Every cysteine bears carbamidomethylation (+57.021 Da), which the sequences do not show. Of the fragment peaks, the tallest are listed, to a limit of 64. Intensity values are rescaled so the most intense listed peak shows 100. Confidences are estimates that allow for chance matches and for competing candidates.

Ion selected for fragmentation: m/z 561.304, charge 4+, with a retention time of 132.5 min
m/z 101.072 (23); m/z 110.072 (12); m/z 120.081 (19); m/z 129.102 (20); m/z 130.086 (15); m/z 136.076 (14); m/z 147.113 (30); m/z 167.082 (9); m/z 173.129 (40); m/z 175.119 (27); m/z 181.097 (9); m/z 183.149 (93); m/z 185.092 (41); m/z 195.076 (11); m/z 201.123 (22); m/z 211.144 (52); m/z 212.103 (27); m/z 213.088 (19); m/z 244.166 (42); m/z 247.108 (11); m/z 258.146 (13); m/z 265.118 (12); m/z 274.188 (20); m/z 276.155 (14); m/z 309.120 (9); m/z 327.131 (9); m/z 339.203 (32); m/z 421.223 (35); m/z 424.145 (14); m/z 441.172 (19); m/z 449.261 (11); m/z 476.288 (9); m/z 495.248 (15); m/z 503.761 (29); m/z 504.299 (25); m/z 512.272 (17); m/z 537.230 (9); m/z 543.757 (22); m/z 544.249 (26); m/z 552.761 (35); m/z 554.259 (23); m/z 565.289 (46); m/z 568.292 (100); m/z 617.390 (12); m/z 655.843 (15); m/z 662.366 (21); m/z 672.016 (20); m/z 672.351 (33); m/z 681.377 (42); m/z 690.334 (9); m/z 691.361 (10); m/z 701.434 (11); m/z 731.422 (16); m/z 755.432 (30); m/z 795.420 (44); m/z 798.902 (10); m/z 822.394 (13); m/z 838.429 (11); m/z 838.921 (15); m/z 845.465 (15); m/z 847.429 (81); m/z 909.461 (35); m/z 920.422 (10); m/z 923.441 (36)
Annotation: imm(Q) (101.072) | imm(H) (110.072) | y(1)-18 (129.102) | y(1)-17 (130.086) | y(1) (147.113) | a(2) (183.149) | b(2) (211.144) | y(2)-18 (258.146) | y(2) (276.155) | b(3) (339.203) | y(15)^3 (565.289) | y(11)^2 (655.843) | y(12)^2 (691.361) | y(14)^2 (798.902) | y(15)-18^2 (838.429) | y(15)-17^2 (838.921) | y(15)^2 (847.429)
ID: PLQPLPNTAHSISDRLPEEK 90%
PTMs: none; Molecular formula: C98H160N28O32; Calculated monoisotopic mass: 2241.1753 Da; Explained intensity: 31%; Protein match: Ribonuclease P protein subunit p21 (RPP21, Q9H633); Position in protein: 126-145; Neutral mass: 2241.187 Da; Order not fixed by the main ion series: P1-L2, P4-L5, N7-T8, H10-E18

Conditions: Sampled organism(s): Homo sapiens. Recorded for this sample: material: cell line; strain: IOSE7576. enzyme=trypsin. MS2 fragmentation method: HCD.